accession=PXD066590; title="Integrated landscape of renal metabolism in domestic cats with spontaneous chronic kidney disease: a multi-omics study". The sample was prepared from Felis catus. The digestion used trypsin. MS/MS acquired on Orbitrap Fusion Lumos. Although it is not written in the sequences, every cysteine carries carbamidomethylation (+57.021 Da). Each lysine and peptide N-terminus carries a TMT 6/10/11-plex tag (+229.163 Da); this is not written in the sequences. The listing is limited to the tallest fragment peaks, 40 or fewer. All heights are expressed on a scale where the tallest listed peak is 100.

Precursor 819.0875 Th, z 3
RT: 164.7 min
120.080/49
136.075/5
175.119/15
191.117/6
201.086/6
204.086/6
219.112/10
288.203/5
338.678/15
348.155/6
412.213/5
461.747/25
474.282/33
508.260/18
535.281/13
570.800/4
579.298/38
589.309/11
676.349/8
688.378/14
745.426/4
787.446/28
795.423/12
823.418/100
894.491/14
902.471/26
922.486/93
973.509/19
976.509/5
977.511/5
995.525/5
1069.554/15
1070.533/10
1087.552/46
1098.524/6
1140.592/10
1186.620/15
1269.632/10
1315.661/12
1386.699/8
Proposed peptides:
#1 YDAPFVFAEVNADVVDWIR (confident)
Modifications: only the fixed ones; Theoretical neutral mass: 2454.2423 Da; Error: -0.6 ppm; Share of listed intensity explained: 87%; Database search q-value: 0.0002; Taxon: Felis catus; Neutral mass: 2454.241 Da; Order not shown by the fragments: Y1-D2
Peak annotations:
120.080/49 "F immonium"
136.075/5 "Y immonium"
175.119/15 "y1"
191.117/6 "int FA-CO"
201.086/6 "int AE"
204.086/6 "?"
219.112/10 "int FA"
288.203/5 "y2"
338.678/15 "?"
348.155/6 "int FAE"
412.213/5 "?"
461.747/25 "?"
474.282/33 "y3"
508.260/18 "b2"
535.281/13 "?"
570.800/4 "?"
579.298/38 "b3"
589.309/11 "y4"
676.349/8 "b4"
688.378/14 "y5"
745.426/4 "?"
787.446/28 "y6"
795.423/12 "a5"
823.418/100 "b5"
894.491/14 "a6"
902.471/26 "y7"
922.486/93 "b6"
973.509/19 "y8"
976.509/5 "?"
977.511/5 "?"
995.525/5 "?"
1069.554/15 "b7"
1070.533/10 "y9-NH3"
1087.552/46 "y9"
1098.524/6 "?"
1140.592/10 "b8"
1186.620/15 "y10"
1269.632/10 "b9"
1315.661/12 "y11"
1386.699/8 "y12"